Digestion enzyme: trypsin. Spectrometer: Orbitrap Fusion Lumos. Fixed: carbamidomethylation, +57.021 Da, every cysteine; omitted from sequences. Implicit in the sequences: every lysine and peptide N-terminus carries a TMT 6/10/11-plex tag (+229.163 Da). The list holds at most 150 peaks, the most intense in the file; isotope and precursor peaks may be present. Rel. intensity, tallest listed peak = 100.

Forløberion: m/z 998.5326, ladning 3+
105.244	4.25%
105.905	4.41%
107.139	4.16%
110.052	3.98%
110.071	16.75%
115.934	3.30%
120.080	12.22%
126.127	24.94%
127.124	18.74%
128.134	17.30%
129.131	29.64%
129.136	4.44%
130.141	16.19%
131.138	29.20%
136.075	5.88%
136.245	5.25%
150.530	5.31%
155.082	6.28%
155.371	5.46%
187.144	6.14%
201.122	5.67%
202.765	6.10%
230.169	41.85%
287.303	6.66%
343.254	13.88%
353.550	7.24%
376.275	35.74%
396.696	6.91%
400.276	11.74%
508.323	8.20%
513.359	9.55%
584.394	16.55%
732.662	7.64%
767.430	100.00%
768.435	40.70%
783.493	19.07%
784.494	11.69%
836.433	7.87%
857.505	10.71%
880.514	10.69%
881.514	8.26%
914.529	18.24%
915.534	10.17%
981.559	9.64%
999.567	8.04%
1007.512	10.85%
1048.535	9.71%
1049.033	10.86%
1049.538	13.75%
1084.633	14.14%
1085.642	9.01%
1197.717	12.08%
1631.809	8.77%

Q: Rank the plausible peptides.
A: IGIAAQMLGLAQGCFDHTIPYMK, almost certain

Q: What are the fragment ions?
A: 767.430: y4, 230.169: cleaved tag, 768.435: y4 13C, 376.275: y1, 129.131: reporter ion, 131.138: reporter ion, 126.127: reporter ion, 783.493: b6, 127.124: reporter ion, 914.529: b7, 128.134: reporter ion, 110.071: immonium H, 584.394: b4, 130.141: reporter ion, 1084.633: b9, 343.254: b1, 1049.538: b18-H2O²⁺ 13C2, 120.080: immonium F, 1197.717: b10, 400.276: b2, 784.494: b6 13C, 1049.033: b18-H2O²⁺ 13C, 880.514: y5, 915.534: b7 13C, 1048.535: b18-H2O²⁺, 981.559: y6, 513.359: b3, 1085.642: b9 13C, 881.514: y5 13C, 136.075: immonium Y, 129.136: reporter ion

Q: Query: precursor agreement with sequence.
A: m/z (calc) = 998.5320; error = +0.6 ppm.

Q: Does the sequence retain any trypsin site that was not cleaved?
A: There are none.

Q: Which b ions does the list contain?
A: b1, b2, b3, b4, b6, b7, b9 and b10.

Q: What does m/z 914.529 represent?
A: Identity of m/z 914.529: b7 - the first 7 residues (IGIAAQM), charge 1+.